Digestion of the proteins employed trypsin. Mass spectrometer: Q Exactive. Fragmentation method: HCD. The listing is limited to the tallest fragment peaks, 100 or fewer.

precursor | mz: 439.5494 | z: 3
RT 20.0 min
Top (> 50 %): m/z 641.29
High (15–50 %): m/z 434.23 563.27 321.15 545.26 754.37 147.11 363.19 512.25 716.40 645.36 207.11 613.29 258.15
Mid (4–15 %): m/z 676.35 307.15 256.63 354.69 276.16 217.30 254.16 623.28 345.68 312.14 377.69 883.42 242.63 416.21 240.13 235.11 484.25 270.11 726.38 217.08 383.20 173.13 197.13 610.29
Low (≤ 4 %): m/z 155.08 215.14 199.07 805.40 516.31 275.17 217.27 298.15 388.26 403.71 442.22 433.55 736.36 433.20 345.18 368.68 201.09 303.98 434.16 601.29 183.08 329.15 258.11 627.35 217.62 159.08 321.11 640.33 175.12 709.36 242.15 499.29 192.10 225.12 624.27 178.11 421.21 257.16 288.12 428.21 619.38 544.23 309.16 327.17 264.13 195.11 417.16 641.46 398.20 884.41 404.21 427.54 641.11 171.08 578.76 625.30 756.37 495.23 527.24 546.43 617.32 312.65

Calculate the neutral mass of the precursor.
By the relation M = (m/z − 1.00728) × 3, M is 1315.626 Da.

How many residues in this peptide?
It has 11 residues.

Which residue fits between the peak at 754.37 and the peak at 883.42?
For a gap of 129.05, the match is glutamate (E), with residue mass 129.04.

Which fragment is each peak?
147.11 y1, 276.16 y2, 363.19 y3, 434.23 y4, 217.62 y4++, 563.27 y5, 676.35 y6, 805.40 y7, 610.29 y10++, 254.16 b2, 383.20 b3, 192.10 b3++, 512.25 b4, 256.63 b4++, 641.29 b5, 321.15 b5++, 754.37 b6, 377.69 b6++, 883.42 b7, 442.22 b7++, 258.15 y2-H2O, 345.18 y3-H2O, 416.21 y4-H2O, 545.26 y5-H2O, 601.29 y10-H2O++, 623.28 b5-H2O, 624.27 b5-NH3, 312.14 b5-H2O++, 736.36 b6-H2O, 368.68 b6-H2O++, 433.20 b7-H2O++, 484.25 a4, 613.29 a5, 726.38 a6, 433.55 p-H2O+++, 159.08 int AS, 183.08 int EA-H2O, 199.07 int SE-H2O, 201.09 int EA, 217.08 int SE, 270.11 int EAS-H2O, 288.12 int EAS, 417.16 int EASE, 544.23 int REEE

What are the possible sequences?
#1 PREEELEASEK (near certain)